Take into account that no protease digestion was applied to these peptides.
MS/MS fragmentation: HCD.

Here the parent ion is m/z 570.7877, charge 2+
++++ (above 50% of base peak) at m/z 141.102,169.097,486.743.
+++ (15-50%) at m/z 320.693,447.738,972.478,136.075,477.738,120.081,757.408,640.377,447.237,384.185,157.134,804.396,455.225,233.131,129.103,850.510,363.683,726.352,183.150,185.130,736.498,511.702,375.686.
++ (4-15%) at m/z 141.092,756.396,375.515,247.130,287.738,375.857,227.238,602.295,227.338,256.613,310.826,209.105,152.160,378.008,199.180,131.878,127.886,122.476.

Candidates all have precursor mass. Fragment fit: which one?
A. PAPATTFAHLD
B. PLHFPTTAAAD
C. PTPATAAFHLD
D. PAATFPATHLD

A, i.e. PAPATTFAHLD.

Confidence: 99%
Labelled peaks: 120.08 (Imm-F) | 141.10 (a2) | 169.10 (b2) | 209.11 (internal AH) | 247.13 (y2) | 384.19 (y3) | 455.23 (y4) | 477.74 (y9-H2O^2+) | 486.74 (y9^2+) | 602.30 (y5) | 804.40 (y7) | 972.48 (y9)